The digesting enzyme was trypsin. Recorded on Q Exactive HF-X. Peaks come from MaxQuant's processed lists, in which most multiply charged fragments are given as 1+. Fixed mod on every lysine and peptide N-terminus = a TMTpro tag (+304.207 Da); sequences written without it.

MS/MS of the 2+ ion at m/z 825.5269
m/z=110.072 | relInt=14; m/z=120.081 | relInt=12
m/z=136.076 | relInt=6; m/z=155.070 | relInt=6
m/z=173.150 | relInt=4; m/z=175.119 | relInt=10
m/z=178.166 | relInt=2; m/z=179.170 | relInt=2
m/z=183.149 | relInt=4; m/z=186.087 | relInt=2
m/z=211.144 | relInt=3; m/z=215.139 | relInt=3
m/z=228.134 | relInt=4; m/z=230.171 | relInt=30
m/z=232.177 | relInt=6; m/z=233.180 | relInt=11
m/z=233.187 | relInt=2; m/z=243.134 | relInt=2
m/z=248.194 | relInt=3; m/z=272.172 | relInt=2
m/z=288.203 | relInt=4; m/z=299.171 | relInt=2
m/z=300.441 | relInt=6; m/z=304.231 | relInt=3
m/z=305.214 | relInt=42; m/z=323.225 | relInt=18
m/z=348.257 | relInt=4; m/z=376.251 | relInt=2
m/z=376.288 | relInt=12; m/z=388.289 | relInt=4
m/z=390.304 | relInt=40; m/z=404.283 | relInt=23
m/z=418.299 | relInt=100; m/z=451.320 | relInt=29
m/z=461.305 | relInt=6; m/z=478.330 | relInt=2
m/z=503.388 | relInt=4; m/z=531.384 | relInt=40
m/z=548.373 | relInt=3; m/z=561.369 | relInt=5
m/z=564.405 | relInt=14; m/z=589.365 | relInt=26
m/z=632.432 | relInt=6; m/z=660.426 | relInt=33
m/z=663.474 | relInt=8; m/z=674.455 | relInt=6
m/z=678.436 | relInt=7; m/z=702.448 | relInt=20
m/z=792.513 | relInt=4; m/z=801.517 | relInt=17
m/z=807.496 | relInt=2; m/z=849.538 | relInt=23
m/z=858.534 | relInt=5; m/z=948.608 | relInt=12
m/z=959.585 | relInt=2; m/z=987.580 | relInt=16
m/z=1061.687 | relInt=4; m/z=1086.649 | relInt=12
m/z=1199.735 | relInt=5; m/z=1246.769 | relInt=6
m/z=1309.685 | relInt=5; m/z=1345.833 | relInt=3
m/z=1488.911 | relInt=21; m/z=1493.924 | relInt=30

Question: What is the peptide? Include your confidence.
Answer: VGQIVGEVLK
Probability correct: 0.99

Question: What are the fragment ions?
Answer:
| m/z | ion |
|---|---|
| 299.171 | GQI internal |
| 305.214 | intact tag |
| 376.288 | a1 |
| 404.283 | b1 |
| 451.320 | y1 |
| 461.305 | b2 |
| 561.369 | a3 |
| 564.405 | y2 |
| 589.365 | b3 |
| 663.474 | y3 |
| 674.455 | a4 |
| 702.448 | b4 |
| 792.513 | y4 |
| 801.517 | b5 |
| 849.538 | y5 |
| 858.534 | b6 |
| 948.608 | y6 |
| 959.585 | a7 |
| 987.580 | b7 |
| 1061.687 | y7 |
| 1086.649 | b8 |
| 1199.735 | b9 |
| 1246.769 | y9 |